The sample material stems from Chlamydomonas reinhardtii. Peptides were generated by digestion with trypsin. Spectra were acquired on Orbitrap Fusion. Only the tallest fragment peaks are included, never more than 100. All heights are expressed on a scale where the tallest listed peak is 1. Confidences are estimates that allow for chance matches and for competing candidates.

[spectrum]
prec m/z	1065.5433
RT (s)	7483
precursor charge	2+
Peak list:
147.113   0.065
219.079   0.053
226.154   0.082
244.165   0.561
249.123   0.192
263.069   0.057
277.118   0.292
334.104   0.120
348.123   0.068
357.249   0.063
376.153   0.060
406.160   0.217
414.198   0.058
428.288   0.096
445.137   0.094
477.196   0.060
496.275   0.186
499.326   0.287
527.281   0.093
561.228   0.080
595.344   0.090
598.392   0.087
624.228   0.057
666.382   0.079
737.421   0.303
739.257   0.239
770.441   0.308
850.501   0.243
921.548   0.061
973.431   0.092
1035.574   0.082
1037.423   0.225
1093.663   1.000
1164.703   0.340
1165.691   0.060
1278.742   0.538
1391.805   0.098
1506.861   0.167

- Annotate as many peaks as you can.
  y1+ at 147.113; y2+ at 244.165; y3+ at 357.249; y4+ at 428.288; y5+ at 499.326; y6+ at 598.392; y8+ at 770.441; y11+ at 1093.663; y12+ at 1164.703; y13+ at 1278.742; y14+ at 1391.805; y15+ at 1506.861; b2+ at 277.118; b3+ at 406.160; b4+ at 477.196; b5+ at 624.228; b6+ at 739.257; b9+ at 1037.423; y2-H2O+ at 226.154; b9-CH4SO+ at 973.431; a2+ at 249.123; int(AM(+15.99)) at 219.079; int(M(+15.99)D) at 263.069; int(AM(+15.99)D) at 334.104; int(EAM(+15.99)) at 348.123; int(M(+15.99)DI) at 376.153; int(DINA) at 414.198; int(PLLGD) at 496.275; int(PLLGDV) at 595.344

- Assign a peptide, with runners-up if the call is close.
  {"FEEAM(+15.99)DINAPLLGDVAALPK": "very high, 99%"}